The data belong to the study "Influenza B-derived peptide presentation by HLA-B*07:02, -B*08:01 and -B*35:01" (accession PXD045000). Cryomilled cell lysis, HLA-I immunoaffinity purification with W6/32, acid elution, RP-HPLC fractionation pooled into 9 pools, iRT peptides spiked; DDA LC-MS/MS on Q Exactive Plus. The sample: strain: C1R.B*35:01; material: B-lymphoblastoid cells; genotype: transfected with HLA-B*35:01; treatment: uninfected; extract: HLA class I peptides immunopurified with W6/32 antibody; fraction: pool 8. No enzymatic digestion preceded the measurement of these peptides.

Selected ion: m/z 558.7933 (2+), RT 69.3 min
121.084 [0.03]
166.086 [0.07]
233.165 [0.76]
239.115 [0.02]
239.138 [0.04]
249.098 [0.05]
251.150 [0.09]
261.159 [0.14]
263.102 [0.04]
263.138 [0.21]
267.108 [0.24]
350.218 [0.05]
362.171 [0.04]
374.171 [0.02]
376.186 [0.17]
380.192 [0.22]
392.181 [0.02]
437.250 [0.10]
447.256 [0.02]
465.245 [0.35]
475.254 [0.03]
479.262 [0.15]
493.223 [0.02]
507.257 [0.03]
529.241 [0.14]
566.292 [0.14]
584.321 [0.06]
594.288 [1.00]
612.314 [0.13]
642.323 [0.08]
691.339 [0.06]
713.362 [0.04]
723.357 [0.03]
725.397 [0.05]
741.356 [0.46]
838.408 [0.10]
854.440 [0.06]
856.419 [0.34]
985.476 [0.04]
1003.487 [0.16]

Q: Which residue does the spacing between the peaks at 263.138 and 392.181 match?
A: The distance between the peaks is 129.043, which fits the residue mass of glutamate (E), 129.043.

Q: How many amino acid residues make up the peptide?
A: 9 residues.

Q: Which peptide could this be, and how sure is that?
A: LFDVLHEPF (confidence 99%)

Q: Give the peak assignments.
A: a(2) (233.165), int DVLH (465.245), y(7) (856.419), int HE (267.108), int LHE (380.192), y(2) (263.138), b(3) (376.186), y(8) (1003.487), int VLHE (479.262), y(4) (529.241), b(2) (261.159), y(7)-H2O (838.408), int LH (251.150), y(5) (642.323), y(1) (166.086), b(7) (854.440), int VLH (350.218), int HE-H2O (249.098), b(6) (725.397), int FDV (362.171), y(8)-H2O (985.476), int FD (263.102), b(4) (475.254), y(3) (392.181), y(3)-H2O (374.171), a(4) (447.256), int HE-CO (239.115)